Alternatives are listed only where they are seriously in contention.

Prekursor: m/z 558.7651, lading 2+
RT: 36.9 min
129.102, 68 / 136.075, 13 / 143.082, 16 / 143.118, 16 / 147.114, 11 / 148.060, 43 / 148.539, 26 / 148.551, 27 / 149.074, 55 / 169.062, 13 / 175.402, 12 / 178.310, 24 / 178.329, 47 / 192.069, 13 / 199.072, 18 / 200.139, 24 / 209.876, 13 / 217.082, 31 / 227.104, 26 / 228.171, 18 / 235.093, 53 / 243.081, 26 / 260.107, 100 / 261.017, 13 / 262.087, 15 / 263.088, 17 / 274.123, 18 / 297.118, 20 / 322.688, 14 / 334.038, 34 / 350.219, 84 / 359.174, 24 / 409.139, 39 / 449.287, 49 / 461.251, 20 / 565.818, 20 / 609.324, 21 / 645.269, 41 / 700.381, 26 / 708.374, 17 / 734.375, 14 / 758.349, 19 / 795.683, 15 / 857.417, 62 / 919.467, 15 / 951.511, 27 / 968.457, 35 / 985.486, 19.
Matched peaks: 148.060 (y1), 217.082 (y2-18), 235.093 (y2), 243.081 (b2-17), 260.107 (b2), 350.219 (internal-VLH), 359.174 (b3), 409.139 (y3), 449.287 (internal-VLHV), 609.324 (b5), 645.269 (y5), 758.349 (y6), 857.417 (y7), 968.457 (y8-17), 985.486 (y8)
Peptide call: MQVLHVC(pam)SE
Confidence in the match: 0.99
Elemental formula: C46H77N13O15S2; Monoisotopic mass: 1115.5104 Da; Error: +4.7 ppm; Explained intensity: 47%; Bonds covered: 8 of 8; Cleavage: one end was not made by the enzyme; Order taken from the database: none

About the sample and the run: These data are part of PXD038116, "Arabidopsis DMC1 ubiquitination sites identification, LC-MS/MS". The study asks how the meiotic recombinase DMC1 of Arabidopsis is ubiquitinated and degraded. Recombinant DMC1 expressed in and purified from E. coli was ubiquitinated in vitro and analysed by LC-MS/MS to map ubiquitinated lysines. Sample details: organism: Arabidopsis thaliana; material: recombinant DMC1 protein purified from Escherichia coli; treatment: in vitro ubiquitination assay. Digestion of the proteins employed trypsin. The instrument was Orbitrap Fusion Lumos.